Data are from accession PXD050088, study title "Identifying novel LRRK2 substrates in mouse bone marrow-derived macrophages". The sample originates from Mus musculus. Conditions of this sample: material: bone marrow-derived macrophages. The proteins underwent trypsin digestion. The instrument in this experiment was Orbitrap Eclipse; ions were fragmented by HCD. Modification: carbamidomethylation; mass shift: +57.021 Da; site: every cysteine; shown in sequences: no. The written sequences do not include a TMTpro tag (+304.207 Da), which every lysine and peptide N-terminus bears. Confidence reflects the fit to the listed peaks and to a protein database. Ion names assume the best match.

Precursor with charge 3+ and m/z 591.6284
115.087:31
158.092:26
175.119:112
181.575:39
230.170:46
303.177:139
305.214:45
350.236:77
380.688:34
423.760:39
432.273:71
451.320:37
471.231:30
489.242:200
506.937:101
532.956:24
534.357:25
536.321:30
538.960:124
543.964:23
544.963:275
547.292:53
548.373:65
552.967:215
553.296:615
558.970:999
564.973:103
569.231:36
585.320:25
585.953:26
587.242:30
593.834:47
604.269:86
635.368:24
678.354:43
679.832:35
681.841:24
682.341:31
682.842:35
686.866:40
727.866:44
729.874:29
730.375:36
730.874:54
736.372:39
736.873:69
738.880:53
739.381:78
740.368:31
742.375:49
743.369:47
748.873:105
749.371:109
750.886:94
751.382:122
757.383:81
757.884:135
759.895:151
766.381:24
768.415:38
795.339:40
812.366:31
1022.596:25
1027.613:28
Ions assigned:
mz,ion
158.09,y1-NH3
175.12,y1
303.18,y3
305.21,intact tag
380.69,y7++
423.76,b5++
471.23,y5-H2O
489.24,y5
536.32,b7-H3PO4++
558.97,precursor-H3PO4+++
585.95,precursor-NH3+++
587.24,y6-NH3
593.83,b8-H3PO4++
604.27,y6
686.87,b10-H3PO4++
Peptide call: LSRANS[+79.9663]RDGEAGR, fair, 80%; LS[+79.9663]RANSRDGEAGR, speculative, 15%
These differ only in where the modification sits.
Protein: Rho guanine nucleotide exchange factor 2 (Arhgef2, Q60875)
Observed mass: 1771.863 Da